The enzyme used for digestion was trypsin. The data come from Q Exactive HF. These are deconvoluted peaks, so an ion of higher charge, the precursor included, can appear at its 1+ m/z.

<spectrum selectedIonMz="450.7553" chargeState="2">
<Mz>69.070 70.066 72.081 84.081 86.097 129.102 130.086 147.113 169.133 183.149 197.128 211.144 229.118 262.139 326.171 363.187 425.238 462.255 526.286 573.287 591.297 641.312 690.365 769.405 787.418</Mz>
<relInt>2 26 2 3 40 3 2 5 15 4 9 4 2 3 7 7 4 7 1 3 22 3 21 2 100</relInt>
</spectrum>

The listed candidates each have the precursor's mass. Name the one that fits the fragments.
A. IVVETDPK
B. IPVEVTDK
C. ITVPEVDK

Candidate B, IPVEVTDK. The counts of b and y ions that match are 2 for A, 8 for B and 3 for C.

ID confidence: 99%
Marked peaks:
787.418 → y7
86.097 → immonium L/I
70.066 → immonium P
591.297 → y5
690.365 → y6
169.133 → internal-PV-CO
197.128 → internal-PV
462.255 → y4
326.171 → internal-PVE
363.187 → y3
147.113 → y1
183.149 → a2
211.144 → b2
425.238 → internal-PVEV
573.287 → y5-H2O
129.102 → y1-H2O
641.312 → internal-PVEVTD
262.139 → y2
84.081 → immonium K-NH3
130.086 → y1-NH3
769.405 → y7-H2O
229.118 → internal-VE
72.081 → immonium V
526.286 → internal-PVEVT